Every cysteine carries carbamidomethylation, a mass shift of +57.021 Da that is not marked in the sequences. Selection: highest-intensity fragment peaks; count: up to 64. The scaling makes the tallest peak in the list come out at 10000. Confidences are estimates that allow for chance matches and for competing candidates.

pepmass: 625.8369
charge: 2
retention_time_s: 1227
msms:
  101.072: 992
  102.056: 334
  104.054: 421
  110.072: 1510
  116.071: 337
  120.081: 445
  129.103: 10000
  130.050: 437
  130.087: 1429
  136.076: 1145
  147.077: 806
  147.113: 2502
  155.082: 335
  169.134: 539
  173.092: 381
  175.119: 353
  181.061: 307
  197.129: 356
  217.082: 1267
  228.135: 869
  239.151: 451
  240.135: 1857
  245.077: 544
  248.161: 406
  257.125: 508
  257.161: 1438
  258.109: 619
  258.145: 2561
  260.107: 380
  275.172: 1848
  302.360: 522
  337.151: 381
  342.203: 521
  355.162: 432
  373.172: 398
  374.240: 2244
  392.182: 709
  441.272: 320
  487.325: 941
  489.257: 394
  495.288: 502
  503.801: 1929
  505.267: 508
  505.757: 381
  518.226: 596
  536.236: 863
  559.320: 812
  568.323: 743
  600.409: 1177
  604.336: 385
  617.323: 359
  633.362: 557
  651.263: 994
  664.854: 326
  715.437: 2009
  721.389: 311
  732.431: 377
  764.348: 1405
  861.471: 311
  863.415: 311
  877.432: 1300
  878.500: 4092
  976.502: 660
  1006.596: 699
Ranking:
- DEKYDIIVQK (99%)
Elemental formula: C56H91N13O19
Monoisotopic mass: 1249.6554 Da
Mass error: +3.1 ppm
Share of listed intensity explained: 77%
Backbone bonds with an ion: 9 of 9
Stretches of unproven order: none
Fragment assignments: 147.113: y1 | 275.172: y2 | 374.240: y3 | 487.325: y4 | 600.409: y5 | 715.437: y6 | 878.500: y7 | 1006.596: y8 | 503.801: y8^2 | 568.323: y9^2 | 245.077: b2 | 373.172: b3 | 536.236: b4 | 651.263: b5 | 764.348: b6 | 877.432: b7 | 976.502: b8 | 129.103: y1-H2O | 130.087: y1-NH3 | 257.161: y2-H2O | 258.145: y2-NH3 | 861.471: y7-NH3 | 495.288: y8-NH3^2 | 559.320: y9-H2O^2 | 355.162: b3-H2O | 518.226: b4-H2O | 217.082: a2 | 617.323: p-NH3^2 | 228.135: VQ internal | 342.203: DII internal | 392.182: YDI internal | 441.272: DIIV internal | 505.267: YDII internal | 101.072: imm(Q) | 102.056: imm(E) | 136.076: imm(Y)

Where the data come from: Species sampled: Legionella pneumophila. Digestion enzyme: trypsin. Instrument: Q Exactive, HCD.